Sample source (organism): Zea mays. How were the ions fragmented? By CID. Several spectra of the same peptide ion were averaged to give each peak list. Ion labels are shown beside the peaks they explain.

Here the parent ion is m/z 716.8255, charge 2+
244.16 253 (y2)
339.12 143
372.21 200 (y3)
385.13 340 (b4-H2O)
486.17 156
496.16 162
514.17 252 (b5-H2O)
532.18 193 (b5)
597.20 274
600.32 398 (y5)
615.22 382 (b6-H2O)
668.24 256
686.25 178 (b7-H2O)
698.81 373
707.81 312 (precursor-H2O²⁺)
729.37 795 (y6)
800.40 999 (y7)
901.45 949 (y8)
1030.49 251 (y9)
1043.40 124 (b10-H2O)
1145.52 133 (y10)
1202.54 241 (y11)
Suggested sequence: ETGDETAEDLQPK
How sure: almost certain
Other candidates: none
Formula: C58H93N15O27
Intensity explained: 81%